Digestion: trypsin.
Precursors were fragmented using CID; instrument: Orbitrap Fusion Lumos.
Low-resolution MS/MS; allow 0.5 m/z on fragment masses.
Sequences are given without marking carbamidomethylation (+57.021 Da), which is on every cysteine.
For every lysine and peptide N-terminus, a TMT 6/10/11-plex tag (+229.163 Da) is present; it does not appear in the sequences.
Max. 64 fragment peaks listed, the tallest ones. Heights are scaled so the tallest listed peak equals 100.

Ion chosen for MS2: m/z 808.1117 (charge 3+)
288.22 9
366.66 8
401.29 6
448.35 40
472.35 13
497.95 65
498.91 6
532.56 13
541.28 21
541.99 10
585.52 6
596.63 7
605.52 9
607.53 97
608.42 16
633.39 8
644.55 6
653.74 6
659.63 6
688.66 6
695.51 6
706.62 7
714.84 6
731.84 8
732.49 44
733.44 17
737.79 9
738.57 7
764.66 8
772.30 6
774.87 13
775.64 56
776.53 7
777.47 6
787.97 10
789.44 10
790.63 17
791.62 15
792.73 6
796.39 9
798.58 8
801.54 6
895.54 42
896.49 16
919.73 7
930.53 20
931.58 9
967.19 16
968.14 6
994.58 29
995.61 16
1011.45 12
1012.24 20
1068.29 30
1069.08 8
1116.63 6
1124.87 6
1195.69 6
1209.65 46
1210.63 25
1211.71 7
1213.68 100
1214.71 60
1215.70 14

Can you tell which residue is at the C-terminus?
Arginine (R).

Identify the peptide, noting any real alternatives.
1) FQQVYVSQPSVEDTIAILR, 99%

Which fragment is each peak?
  1213.68 y11
  607.53 y11²⁺
  497.95 b6²⁺
  1214.71 y11 isotope
  1209.65 b8
  732.49 b4
  895.54 b5 or y16²⁺
  448.35 b5²⁺
  1068.29 b17²⁺
  994.58 b6
  1210.63 b8 isotope
  930.53 y8
  733.44 b4 isotope
  967.19 b15-H2O²⁺
  995.61 b6 isotope
  472.35 y4
  1011.45 b16²⁺
  605.52 b8²⁺ or a3
  288.22 y2
  931.58 y8 isotope
  633.39 b3
  764.66 y14²⁺
  1116.63 y10
  801.54 y7
  585.52 y5
  1195.69 y11-H2O
  1124.87 b18²⁺
  401.29 y3
  714.84 y13²⁺

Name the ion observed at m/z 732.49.
m/z 732.49 is assigned as b4, that is, the first 4 residues (FQQV), charge 1+.

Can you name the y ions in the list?
y2, y3, y4, y5, y7, y8, y10, y11, y13 and y14.

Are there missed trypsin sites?
No missed cleavages.

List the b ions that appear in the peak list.
b3, b4, b5, b6, b8, b16, b17 and b18.